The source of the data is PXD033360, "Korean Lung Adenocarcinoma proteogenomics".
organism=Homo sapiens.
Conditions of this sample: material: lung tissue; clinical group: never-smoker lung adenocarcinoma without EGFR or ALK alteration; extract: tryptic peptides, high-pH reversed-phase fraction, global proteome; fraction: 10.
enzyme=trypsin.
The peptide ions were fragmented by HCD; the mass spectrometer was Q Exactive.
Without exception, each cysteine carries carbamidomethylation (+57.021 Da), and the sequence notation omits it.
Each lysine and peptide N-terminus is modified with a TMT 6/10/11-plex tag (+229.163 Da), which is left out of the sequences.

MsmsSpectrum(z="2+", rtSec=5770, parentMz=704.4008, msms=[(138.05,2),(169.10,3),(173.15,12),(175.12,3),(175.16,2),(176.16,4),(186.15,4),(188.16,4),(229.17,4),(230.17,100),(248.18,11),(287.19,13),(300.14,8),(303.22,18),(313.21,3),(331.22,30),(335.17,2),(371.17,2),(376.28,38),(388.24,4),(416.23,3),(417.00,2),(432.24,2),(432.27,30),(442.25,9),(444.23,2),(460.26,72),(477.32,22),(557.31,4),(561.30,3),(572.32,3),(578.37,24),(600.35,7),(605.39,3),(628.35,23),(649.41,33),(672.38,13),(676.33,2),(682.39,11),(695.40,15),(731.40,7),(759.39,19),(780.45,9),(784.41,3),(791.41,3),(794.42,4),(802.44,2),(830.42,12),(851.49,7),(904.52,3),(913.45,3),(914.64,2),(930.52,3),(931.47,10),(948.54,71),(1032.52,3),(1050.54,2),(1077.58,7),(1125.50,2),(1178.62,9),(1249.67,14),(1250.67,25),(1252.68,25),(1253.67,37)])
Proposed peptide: TEPAMATTK (confidence 0.99)
Molecular formula: C55[13C]8H108N12[15N]2O19S | Explained intensity: 71% | Protein: E3 ubiquitin-protein ligase RBBP6 (RBBP6, Q7Z6E9) | Protein's organism: Homo sapiens | Neutral mass: 1406.787 Da | Order not shown by the fragments: none
Peak identities:
376.28: y1 +K
477.32: y2 +T
578.37: y3 +T
649.41: y4 +A
780.45: y5 +M
851.49: y6 +A
948.54: y7 +P
1077.58: y8 +E
331.22: b1 +T
460.26: b2 +E
557.31: b3 +P
628.35: b4 +A
759.39: b5 +M
830.42: b6 +A
931.47: b7 +T
1032.52: b8 +T
930.52: y7-18
442.25: b2-18
303.22: a1
432.27: a2
600.35: a4
731.40: a5
802.44: a6
695.40: prec-18(2+)
169.10: internal PA
300.14: internal PAM
371.17: internal PAMA
230.17: intact tag